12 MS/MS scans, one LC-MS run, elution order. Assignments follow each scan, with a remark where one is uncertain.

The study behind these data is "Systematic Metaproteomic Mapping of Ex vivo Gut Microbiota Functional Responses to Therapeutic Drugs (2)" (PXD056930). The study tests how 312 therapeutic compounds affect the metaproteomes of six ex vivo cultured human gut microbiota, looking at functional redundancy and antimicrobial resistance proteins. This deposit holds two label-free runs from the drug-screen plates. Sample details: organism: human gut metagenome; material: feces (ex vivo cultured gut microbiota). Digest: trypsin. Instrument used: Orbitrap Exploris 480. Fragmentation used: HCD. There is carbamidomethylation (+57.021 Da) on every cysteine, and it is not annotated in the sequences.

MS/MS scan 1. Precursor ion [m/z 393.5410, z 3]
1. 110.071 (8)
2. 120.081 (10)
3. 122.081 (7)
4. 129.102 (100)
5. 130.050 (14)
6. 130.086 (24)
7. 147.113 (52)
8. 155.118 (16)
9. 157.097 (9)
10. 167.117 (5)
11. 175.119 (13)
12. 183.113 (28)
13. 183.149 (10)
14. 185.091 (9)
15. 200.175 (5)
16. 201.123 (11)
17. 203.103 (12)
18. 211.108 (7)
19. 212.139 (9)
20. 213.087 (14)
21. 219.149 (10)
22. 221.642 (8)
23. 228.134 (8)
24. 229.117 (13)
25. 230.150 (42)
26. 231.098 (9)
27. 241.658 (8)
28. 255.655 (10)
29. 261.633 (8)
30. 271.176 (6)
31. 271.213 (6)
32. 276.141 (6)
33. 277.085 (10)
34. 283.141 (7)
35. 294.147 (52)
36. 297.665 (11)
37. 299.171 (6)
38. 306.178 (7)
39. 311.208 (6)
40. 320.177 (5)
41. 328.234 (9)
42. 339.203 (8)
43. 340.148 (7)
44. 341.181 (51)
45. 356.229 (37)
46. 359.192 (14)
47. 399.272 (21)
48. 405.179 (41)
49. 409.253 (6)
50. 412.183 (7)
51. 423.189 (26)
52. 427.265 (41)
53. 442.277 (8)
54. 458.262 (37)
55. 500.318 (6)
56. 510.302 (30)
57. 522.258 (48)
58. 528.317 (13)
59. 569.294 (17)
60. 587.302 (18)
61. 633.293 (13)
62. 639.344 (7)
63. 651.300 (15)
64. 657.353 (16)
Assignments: 147.11 = y1 +K, 294.15 = y2 +M(ox), 423.19 = y3 +E, 522.26 = y4 +V, 261.63 = y4^2, 651.30 = y5 +E, 356.23 = b4, 427.27 = b5 +A, 528.32 = b6 +T, 657.35 = b7 +E, 129.10 = y1-18, 130.09 = y1-17, 230.15 = y2-64, 359.19 = y3-64, 405.18 = y3-18, 458.26 = y4-64, 587.30 = y5-64, 633.29 = y5-18, 339.20 = b4-17, 409.25 = b5-18, 510.30 = b6-18, 255.66 = b6-18^2, 639.34 = b7-18, 320.18 = b7-18^2, 200.18 = a2, 328.23 = a4, 399.27 = a5, 500.32 = a6, 157.10 = int(VG), 201.12 = int(EV-28), 203.10 = int(TE-28), 211.11 = int(EV-18), 213.09 = int(TE-18), 228.13 = int(VGA), 229.12 = int(EV), 231.10 = int(TE), 277.09 = int(EM(ox)), 299.17 = int(VGAA)
Sequences that fit:
* KVGAATEVEM(ox)K, probability 0.99

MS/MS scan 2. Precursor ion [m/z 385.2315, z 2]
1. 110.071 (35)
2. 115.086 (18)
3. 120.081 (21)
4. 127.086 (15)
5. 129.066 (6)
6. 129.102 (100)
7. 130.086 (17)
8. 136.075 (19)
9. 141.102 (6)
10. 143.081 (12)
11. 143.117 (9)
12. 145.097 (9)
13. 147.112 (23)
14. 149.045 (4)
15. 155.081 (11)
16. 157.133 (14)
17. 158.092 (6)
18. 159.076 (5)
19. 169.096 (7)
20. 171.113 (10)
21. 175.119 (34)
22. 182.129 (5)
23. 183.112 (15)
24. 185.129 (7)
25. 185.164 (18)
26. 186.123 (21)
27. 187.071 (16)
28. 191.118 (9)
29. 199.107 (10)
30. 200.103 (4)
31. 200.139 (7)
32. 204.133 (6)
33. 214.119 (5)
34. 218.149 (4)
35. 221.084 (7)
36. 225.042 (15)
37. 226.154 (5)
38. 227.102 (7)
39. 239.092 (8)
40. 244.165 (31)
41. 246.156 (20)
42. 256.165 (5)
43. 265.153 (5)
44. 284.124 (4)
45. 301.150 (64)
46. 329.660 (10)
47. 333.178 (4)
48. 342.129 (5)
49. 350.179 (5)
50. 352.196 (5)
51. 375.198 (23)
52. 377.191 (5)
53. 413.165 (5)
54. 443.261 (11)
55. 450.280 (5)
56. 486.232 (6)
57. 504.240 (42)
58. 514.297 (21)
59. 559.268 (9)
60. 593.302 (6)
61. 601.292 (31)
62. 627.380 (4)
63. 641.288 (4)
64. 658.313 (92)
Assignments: 147.11 = y1 +K, 244.17 = y2 +P, 443.26 = y5 +AGA, 514.30 = y6 +A, 627.38 = y7 +I, 143.08 = b2 +AA, 256.17 = b3 +I, 129.10 = y1-18, 130.09 = y1-17, 226.15 = y2-18, 115.09 = a2
Sequences that fit:
* AAIAAGAPK, probability 0.80
* other, probability 0.20

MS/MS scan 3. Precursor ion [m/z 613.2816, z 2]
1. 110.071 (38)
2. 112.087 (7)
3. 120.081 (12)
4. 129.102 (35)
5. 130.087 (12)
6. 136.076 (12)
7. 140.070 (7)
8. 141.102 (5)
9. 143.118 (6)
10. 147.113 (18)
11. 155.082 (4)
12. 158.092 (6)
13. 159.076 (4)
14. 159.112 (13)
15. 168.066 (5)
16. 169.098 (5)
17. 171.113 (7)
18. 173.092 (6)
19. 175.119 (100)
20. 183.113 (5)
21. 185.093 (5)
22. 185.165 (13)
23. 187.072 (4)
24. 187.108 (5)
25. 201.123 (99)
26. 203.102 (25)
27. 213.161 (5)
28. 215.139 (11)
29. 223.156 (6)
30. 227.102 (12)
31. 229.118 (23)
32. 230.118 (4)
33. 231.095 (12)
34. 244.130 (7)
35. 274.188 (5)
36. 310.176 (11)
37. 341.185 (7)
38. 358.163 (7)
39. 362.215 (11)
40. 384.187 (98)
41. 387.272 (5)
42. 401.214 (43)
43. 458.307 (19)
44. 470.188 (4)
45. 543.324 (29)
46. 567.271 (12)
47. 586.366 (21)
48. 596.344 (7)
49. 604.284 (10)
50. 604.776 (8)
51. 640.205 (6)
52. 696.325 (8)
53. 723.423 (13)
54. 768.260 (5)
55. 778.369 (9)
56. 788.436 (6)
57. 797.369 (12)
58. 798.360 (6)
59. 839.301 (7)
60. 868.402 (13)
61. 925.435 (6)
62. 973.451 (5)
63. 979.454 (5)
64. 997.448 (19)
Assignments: 147.11 = y1 +K, 310.18 = y2 +Y, 567.27 = y5 +GAE, 696.33 = y6 +E, 797.37 = y7 +T, 868.40 = y8 +A, 997.45 = y9 +E, 229.12 = b2 +DI, 358.16 = b3 +E, 129.10 = y1-18, 130.09 = y1-17, 201.12 = a2, 604.28 = prec-18^2, 604.78 = prec-17^2, 136.08 = imm(Y)
Sequences that fit:
* DIEATEGAEYK, probability 0.99

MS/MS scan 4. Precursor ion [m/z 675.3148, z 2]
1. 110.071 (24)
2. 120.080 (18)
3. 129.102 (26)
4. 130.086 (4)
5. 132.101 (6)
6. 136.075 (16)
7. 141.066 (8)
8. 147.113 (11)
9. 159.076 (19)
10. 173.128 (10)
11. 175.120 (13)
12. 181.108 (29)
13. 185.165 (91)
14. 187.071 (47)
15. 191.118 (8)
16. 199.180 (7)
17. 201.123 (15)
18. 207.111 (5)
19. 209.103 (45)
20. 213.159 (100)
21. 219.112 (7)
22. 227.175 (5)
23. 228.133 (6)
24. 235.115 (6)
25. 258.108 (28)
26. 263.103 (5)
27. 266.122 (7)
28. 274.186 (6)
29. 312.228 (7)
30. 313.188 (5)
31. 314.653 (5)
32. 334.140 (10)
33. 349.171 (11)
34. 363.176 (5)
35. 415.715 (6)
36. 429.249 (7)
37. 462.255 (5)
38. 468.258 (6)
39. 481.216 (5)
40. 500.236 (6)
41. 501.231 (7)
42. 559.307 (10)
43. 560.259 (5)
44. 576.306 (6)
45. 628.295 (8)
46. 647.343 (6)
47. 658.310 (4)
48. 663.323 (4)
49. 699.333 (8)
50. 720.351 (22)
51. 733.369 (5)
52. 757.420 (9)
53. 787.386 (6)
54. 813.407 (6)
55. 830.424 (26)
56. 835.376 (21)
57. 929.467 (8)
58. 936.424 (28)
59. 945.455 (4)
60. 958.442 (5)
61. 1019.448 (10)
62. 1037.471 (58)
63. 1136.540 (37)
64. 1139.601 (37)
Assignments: 132.10 = y1 +I, 468.26 = y4 +HQA, 733.37 = y6 +HQ, 830.42 = y7 +P, 415.72 = y7^2, 945.46 = y8 +D, 187.07 = b2 +GE, 258.11 = b3 +A, 1019.45 = b9, 313.19 = y3-18, 813.41 = y7-17, 159.08 = a2, 334.14 = int(AFD), 363.18 = int(PHQ), 500.24 = int(PHQH), 628.30 = int(PHQHQ), 699.33 = int(PHQHQA), 110.07 = imm(H), 120.08 = imm(F)
Sequences that fit:
* GEAFDPHQHQAI, probability 0.99

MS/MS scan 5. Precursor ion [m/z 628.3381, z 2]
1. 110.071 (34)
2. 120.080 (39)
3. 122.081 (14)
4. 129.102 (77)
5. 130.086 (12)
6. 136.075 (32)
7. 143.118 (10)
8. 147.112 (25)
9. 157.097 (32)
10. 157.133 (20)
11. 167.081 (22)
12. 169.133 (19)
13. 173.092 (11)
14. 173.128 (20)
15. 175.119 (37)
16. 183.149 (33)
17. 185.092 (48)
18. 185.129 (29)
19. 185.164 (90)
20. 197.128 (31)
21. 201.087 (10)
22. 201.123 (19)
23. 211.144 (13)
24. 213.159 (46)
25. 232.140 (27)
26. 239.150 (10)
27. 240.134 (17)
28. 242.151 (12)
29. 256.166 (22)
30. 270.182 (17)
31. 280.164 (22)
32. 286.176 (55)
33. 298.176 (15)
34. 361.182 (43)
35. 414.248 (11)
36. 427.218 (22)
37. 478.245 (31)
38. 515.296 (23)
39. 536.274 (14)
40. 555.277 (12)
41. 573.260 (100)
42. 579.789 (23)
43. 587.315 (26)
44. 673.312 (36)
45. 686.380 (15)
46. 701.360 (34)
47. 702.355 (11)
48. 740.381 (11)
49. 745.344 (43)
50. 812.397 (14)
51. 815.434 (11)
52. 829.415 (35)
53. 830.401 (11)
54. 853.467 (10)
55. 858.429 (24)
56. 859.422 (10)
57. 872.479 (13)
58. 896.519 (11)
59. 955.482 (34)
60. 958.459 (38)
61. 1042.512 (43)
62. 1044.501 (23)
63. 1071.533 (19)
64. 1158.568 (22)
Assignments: 175.12 = y1 +R, 414.25 = y4 +PAA, 515.30 = y5 +T, 745.34 = y7 +DD, 858.43 = y8 +I, 955.48 = y9 +P, 478.25 = y9^2, 1042.51 = y10 +S, 213.16 = b2 +VI, 740.38 = b7, 185.16 = a2, 240.13 = int(PAA), 280.16 = int(ISP-18), 298.18 = int(ISP)
Sequences that fit:
* VISPIDDTPAAR as its M+1 isotope, probability 0.99

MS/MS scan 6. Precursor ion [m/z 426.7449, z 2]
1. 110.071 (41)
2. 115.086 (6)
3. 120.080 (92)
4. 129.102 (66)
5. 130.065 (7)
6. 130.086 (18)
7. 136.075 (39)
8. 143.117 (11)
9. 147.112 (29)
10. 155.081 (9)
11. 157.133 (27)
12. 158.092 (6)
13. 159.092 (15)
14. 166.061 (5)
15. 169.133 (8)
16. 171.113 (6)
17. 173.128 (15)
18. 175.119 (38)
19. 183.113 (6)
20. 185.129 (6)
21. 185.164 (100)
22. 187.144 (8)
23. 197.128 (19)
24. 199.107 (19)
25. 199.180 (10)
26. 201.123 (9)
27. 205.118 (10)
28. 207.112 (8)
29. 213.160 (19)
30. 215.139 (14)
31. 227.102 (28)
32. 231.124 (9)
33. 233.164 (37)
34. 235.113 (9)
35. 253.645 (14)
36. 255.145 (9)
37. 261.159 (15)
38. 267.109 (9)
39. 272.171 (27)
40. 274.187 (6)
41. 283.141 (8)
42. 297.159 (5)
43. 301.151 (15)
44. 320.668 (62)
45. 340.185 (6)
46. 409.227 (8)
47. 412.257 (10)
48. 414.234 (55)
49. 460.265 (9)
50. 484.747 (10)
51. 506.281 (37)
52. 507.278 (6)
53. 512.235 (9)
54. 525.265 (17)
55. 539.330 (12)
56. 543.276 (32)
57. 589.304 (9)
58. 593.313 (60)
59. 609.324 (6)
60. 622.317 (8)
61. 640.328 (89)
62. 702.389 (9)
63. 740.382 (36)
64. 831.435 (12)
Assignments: 147.11 = y1 +K, 301.15 = y3 +N(-nh3)G, 414.23 = y4 +L, 543.28 = y5 +E, 640.33 = y6 +P, 320.67 = y6^2, 213.16 = b2 +VL, 129.10 = y1-18, 130.09 = y1-17, 283.14 = y3-18, 199.11 = y4-17^2, 525.27 = y5-18, 622.32 = y6-18, 185.16 = a2, 340.19 = int(LPE)
Sequences that fit:
* VLPELN(-nh3)GK, probability 0.35
* VIPELN(-nh3)GK, probability 0.35
* other, probability 0.30

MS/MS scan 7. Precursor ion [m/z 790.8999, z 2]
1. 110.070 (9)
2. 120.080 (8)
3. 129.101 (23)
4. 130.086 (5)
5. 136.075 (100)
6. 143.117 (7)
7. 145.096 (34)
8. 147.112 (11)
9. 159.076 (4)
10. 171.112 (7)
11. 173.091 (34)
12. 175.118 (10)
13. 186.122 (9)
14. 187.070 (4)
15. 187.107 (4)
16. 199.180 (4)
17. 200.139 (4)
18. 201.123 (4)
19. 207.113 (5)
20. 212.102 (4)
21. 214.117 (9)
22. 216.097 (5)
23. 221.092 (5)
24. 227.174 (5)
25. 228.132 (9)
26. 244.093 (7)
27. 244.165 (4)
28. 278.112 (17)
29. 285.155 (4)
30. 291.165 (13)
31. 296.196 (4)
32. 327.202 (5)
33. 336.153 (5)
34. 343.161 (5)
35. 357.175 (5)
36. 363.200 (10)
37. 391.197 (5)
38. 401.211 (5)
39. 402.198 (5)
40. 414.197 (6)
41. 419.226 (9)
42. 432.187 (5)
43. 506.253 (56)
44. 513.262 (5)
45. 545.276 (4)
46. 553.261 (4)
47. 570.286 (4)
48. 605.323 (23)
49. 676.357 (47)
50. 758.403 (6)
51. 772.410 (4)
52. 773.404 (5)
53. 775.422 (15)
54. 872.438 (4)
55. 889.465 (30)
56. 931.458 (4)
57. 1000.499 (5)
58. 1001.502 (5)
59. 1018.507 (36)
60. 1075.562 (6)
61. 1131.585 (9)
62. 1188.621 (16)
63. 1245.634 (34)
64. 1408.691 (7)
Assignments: 147.11 = y1 +K, 291.17 = y3 +GS, 419.23 = y4 +Q, 506.25 = y5 +S, 605.32 = y6 +V, 676.36 = y7 +A, 775.42 = y8 +V, 889.47 = y9 +N, 1018.51 = y10 +E, 1131.59 = y11 +L, 1188.62 = y12 +G, 1245.63 = y13 +G, 1408.69 = y14 +Y, 173.09 = b2 +TA, 336.15 = b3 +Y, 129.10 = y1-18, 130.09 = y1-17, 401.21 = y4-18, 402.20 = y4-17, 758.40 = y8-17, 872.44 = y9-17, 1000.50 = y10-18, 1001.50 = y10-17, 432.19 = b5-18, 545.28 = b6-18, 145.10 = a2, 143.12 = int(GL-28), 171.11 = int(GL), 186.12 = int(NV-28), 187.11 = int(VS), 214.12 = int(NV), 216.10 = int(SQ), 221.09 = int(YG), 228.13 = int(GGL), 244.09 = int(EN), 278.11 = int(YGG), 285.16 = int(NVA), 343.16 = int(ENV), 357.18 = int(LEN), 391.20 = int(YGGL), 414.20 = int(GLEN), 136.08 = imm(Y)
Sequences that fit:
* TAYGGLENVAVSQGSK, probability 0.99

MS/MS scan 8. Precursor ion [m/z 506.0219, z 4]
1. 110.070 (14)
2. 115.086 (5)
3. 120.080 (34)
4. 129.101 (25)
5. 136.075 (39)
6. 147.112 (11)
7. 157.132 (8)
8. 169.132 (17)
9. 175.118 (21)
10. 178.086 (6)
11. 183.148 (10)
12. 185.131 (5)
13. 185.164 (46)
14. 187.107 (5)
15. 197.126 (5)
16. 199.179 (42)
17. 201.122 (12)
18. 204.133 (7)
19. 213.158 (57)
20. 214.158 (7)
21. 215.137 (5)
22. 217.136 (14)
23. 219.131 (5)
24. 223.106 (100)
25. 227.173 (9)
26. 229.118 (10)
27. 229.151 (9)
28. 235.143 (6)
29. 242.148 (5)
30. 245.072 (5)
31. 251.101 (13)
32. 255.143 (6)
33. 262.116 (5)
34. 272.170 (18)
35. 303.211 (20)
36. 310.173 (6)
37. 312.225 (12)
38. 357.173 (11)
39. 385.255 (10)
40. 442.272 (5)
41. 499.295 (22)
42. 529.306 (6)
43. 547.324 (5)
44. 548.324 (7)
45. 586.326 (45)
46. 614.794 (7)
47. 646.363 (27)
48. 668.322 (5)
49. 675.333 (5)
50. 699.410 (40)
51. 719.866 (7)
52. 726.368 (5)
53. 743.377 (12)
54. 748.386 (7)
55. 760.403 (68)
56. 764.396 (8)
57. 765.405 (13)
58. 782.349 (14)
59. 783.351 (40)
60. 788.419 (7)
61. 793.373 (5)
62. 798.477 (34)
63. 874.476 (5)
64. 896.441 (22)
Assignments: 175.12 = y1 +R, 303.21 = y2 +K, 675.33 = y6, 788.42 = y7 +L, 614.79 = y11^2, 719.87 = y13^2 +PL, 229.12 = b2 +VE, 357.17 = b3 +Q, 201.12 = a2, 110.07 = imm(H)
Sequences that fit:
* VEQILPLTDSHLDAADKR, probability 0.90

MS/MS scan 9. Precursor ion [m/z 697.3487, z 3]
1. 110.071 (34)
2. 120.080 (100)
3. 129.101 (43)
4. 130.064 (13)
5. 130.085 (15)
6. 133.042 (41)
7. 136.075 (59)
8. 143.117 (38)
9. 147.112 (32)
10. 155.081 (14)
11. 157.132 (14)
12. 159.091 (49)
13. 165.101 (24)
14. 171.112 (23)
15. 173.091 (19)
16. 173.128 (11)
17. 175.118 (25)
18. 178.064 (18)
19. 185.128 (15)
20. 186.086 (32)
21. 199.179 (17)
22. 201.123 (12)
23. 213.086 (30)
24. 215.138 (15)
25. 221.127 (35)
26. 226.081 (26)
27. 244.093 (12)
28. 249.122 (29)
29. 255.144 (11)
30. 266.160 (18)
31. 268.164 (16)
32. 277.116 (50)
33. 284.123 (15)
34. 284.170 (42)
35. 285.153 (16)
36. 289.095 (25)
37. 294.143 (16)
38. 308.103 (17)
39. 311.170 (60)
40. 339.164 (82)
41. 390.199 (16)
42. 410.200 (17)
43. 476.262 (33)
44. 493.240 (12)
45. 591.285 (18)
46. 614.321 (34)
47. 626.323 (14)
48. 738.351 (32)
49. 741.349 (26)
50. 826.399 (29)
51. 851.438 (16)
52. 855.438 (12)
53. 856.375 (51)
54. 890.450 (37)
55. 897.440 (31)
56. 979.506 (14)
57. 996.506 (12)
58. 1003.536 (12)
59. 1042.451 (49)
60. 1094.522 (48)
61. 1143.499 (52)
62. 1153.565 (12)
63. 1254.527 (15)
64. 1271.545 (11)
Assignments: 175.12 = y1 +R, 476.26 = y4 +GFP, 591.29 = y5 +D, 738.35 = y6 +F, 851.44 = y7 +L, 1094.52 = y10 +N(deam)GA, 614.32 = b5, 826.40 = b7 +PD, 897.44 = b8 +A, 996.51 = b9 +V, 255.14 = y2-17, 244.09 = int(N(deam)GA), 284.12 = int(PDA), 120.08 = imm(F)
Sequences that fit:
* DRLTQPDAVN(deam)GALFDGFPR, probability 0.90

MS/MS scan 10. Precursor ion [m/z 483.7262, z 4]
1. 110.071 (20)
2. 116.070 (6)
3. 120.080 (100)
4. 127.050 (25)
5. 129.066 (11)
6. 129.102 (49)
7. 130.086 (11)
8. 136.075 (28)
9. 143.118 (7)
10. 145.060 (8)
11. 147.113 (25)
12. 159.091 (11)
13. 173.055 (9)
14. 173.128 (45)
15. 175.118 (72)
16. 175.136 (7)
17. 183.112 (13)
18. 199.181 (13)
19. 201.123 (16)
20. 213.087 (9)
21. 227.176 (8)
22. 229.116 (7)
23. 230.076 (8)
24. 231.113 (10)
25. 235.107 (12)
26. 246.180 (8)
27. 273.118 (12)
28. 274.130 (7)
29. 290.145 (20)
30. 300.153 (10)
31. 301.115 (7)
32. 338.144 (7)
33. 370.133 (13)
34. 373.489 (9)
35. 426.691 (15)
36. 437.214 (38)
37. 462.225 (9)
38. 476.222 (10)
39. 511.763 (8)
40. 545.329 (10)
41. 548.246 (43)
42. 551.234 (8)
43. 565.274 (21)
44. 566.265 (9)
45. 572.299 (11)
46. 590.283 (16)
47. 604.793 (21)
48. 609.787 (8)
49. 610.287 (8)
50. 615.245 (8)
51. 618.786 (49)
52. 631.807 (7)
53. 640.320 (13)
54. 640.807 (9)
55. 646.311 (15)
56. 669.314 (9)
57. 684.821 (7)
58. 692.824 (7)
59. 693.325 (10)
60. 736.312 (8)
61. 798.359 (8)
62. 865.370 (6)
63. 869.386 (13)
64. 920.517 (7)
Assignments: 175.12 = y1 +R, 290.15 = y2 +D, 437.21 = y3 +F, 565.27 = y4 +Q, 201.12 = b2 +SL, 572.30 = b5 +KNE, 426.69 = b7^2 +LE(ca), 476.22 = b8^2 +V, 590.28 = b10^2 +VE, 618.79 = b11^2 +G, 273.12 = y2-17, 548.25 = y4-17, 274.13 = y4-18^2, 736.31 = y6-17, 615.25 = y10-18^2, 183.11 = b2-18, 609.79 = b11-18^2, 610.29 = b11-17^2, 173.13 = a2, 229.12 = int(VE), 120.08 = imm(F)
Sequences that fit:
* SLKNELEVVEGMQFDR, carrying a calcium ion in place of two protons (+37.947 Da) at an undetermined site, probability 0.90

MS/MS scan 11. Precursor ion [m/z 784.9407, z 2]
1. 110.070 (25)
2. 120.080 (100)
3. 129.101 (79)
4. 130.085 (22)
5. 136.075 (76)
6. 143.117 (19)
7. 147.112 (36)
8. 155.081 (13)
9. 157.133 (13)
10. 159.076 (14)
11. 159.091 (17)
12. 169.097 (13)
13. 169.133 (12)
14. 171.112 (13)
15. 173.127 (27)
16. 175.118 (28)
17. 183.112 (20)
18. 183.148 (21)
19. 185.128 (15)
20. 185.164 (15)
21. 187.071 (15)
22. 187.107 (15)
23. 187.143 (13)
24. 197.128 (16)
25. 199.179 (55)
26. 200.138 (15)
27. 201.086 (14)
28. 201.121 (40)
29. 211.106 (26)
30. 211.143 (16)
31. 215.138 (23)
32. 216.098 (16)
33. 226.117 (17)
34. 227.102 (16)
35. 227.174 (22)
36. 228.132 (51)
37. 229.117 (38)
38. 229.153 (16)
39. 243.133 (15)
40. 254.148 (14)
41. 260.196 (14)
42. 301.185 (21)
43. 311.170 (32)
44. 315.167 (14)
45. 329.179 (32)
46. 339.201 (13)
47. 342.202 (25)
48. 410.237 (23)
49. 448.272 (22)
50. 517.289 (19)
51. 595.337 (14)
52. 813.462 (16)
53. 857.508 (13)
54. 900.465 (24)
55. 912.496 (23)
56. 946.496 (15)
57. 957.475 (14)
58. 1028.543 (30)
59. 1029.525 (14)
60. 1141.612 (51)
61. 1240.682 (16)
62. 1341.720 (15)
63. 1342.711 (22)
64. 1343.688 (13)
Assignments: 147.11 = y1 +K, 260.20 = y2 +I, 517.29 = y5 +AAD, 857.51 = y8 +NII, 1342.71 = y13, 227.17 = b2 +IL, 342.20 = b3 +D, 129.10 = y1-18, 130.09 = y1-17, 199.18 = a2
Sequences that fit:
* ILDADALNIIAADIK, probability 0.60
* other, probability 0.40

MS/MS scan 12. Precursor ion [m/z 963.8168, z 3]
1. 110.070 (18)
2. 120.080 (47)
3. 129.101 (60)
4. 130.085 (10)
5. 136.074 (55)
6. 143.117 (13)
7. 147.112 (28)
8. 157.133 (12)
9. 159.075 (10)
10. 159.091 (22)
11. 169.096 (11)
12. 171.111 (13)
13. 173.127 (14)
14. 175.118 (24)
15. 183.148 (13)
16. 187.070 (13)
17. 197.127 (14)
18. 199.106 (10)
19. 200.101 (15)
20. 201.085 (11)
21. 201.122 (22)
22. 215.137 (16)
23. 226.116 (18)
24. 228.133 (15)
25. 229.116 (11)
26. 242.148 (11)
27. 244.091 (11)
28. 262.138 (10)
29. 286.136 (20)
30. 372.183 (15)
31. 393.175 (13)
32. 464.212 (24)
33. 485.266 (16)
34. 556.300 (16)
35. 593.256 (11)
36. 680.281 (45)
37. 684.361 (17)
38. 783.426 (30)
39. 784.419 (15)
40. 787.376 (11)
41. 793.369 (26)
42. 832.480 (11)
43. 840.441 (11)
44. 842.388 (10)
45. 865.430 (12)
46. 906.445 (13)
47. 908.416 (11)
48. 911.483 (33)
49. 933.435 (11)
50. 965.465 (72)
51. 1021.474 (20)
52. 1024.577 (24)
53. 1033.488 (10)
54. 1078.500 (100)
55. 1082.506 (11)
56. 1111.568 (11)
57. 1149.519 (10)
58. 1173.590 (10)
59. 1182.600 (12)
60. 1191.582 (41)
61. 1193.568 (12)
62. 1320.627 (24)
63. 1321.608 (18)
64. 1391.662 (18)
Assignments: 147.11 = y1 +K, 262.14 = y2 +D, 393.18 = y3 +M, 464.21 = y4 +A, 593.26 = y5 +E, 680.28 = y6 +S, 793.37 = y7 +I, 906.45 = y8 +I, 1021.47 = y9 +D, 1078.50 = y10 +G, 1191.58 = y11 +I, 1320.63 = y12 +E, 1391.66 = y13 +A, 372.18 = b3 +NKE, 485.27 = b4 +I, 556.30 = b5 +A, 684.36 = b6 +Q, 783.43 = b7 +V, 840.44 = b8 +G, 911.48 = b9 +A, 1024.58 = b10 +I, 129.10 = y1-18, 130.09 = y1-17, 1173.59 = y11-18, 226.12 = b2-17, 143.12 = int(IG-28), 159.08 = int(SA), 171.11 = int(IG), 173.13 = int(IS-28), 187.07 = int(DA), 200.10 = int(AQ), 201.09 = int(AE), 201.12 = int(IS), 228.13 = int(QV), 229.12 = int(DI), 242.15 = int(GAI), 286.14 = int(IGD)
Sequences that fit:
* NKEIAQVGAISANSDAEIGDIISEAMDK, probability 0.90